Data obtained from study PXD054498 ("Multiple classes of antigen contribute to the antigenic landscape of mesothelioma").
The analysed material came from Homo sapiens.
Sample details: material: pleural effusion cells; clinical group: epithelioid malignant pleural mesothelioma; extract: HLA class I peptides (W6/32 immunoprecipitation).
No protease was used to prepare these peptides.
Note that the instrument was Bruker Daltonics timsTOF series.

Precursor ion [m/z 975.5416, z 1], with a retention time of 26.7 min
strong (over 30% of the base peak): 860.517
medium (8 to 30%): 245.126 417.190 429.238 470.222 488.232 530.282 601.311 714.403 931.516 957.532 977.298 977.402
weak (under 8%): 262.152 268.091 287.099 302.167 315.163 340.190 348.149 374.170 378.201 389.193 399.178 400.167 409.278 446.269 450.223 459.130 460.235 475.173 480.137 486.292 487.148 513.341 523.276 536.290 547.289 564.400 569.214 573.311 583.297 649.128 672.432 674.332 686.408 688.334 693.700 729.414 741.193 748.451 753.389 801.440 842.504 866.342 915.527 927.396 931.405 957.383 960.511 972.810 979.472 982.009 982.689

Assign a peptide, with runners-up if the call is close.
1. DSTLLAISR - near certain, 99%

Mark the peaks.
860.517: y8, 957.532: precursor-18, 601.311: b6, 530.282: b5, 429.238: y4-17, 417.190: b4, 714.403: b7, 399.178: b4-18, 583.297: b6-18, 446.269: y4, 842.504: y8-18, 686.408: a7, 672.432: y6, 801.440: b8, 302.167: STL internal, 262.152: y2